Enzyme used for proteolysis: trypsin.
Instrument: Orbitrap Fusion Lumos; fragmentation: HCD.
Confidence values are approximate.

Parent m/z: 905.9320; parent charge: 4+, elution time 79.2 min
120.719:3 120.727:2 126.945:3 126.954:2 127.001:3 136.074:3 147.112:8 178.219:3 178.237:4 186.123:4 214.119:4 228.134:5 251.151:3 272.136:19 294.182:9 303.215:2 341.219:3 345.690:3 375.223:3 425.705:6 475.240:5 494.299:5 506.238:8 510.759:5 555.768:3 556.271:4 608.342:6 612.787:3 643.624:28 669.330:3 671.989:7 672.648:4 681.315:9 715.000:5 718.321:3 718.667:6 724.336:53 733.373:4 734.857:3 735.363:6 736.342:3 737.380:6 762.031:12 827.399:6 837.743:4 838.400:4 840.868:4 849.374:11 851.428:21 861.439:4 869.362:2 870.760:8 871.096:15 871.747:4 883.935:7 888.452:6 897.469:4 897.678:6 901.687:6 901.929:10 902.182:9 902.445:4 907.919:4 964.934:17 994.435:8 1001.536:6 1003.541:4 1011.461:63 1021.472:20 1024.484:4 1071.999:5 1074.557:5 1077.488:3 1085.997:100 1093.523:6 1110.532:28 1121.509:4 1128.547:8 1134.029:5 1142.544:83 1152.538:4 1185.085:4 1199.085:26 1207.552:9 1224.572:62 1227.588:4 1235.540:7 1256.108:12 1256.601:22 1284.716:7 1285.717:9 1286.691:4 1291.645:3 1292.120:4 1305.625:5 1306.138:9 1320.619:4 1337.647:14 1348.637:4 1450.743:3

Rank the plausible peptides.
RDPHLAC[Carbamidomethyl]VAYERGQC[Carbamidomethyl]DLELINVC[Carbamidomethyl]NENSLFK
Posterior probability: 99%

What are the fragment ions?
1085.997 b18++, 1142.544 b19++, 1011.461 y8, 1224.572 y10, 724.336 b18+++, 643.624 b16+++, 1110.532 y9, 1199.085 b20++, 1256.601 b21++ isotope, 851.428 y7, 1021.472 b17++, 272.136 b2, 964.934 b16++, 871.096 b22+++ isotope, 1337.647 y11, 1256.108 b21++, 762.031 b19+++, 294.182 y2, 681.315 b17+++, 1207.552 y10-NH3, 870.760 b22+++, 506.238 internal YERG, 147.112 y1, 994.435 y8-NH3, 737.380 y6, 901.687 prec-NH3++++, 425.705 b7++, 827.399 b14++, 608.342 y5, 475.240 b8++, 510.759 b9++, 228.134 internal IN, 1305.625 b22++, 1134.029 b19-NH3++, 494.299 y4, 186.123 internal NV-CO, 1320.619 y11-NH3, 1292.120 y21-H2O++, 837.743 b21+++, 556.271 y9++ isotope, 214.119 internal NV, 669.330 y11++, 734.857 b12++, 1450.743 y12, 555.768 y9++, 1077.488 b18-NH3++, 612.787 y10++, 341.219 internal LIN, 345.690 b6++, 251.151 internal HL, 136.074 Y immonium